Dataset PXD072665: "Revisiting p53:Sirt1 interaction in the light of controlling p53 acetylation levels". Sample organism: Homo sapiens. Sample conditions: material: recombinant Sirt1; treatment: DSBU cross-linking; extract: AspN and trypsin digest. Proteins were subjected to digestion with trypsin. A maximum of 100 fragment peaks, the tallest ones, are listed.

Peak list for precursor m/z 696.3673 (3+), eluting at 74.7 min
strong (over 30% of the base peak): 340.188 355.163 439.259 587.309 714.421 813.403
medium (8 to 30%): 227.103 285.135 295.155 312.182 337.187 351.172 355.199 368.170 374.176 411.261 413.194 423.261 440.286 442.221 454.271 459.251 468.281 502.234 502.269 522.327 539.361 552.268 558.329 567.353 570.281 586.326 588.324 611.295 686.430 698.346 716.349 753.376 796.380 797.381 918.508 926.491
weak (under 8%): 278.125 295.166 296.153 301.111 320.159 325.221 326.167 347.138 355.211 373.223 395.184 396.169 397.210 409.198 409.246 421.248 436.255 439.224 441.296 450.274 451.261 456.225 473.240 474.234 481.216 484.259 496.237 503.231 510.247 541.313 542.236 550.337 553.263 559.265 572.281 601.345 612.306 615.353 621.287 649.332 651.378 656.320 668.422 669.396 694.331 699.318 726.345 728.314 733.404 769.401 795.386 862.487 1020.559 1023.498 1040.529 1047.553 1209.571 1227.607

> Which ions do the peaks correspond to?
312.182 (y2) | 459.251 (y3) | 587.309 (y4) | 716.349 (y5) | 813.403 (y6) | 926.491 (y7) | 1040.529 (y8) | 355.199 (b3) | 468.281 (b4) | 567.353 (b5) | 714.421 (b6) | 918.508 (b8) | 1047.553 (b9) | 295.155 (y2-NH3) | 442.221 (y3-NH3) | 570.281 (y4-NH3) | 698.346 (y5-H2O) | 699.318 (y5-NH3) | 795.386 (y6-H2O) | 796.380 (y6-NH3) | 1023.498 (y8-NH3) | 1209.571 (y10-NH3) | 337.187 (b3-H2O) | 450.274 (b4-H2O) | 451.261 (b4-NH3) | 440.286 (a4) | 539.361 (a5) | 686.430 (a6) | 227.103 (int(PE)) | 285.135 (int(FH)) | 340.188 (int(PEI)) | 355.163 (int(PEQ)) | 413.194 (int(QFH)) | 439.259 (int(PEIV)) | 502.234 (int(PEQF)) | 542.236 (int(EQFH)) | 586.326 (int(PEIVF))

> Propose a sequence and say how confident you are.
#1 KPEIVFFGENLPEQFHR [99%]

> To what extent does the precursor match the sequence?
Since the calculated m/z is 696.3618, the error works out to +7.9 ppm.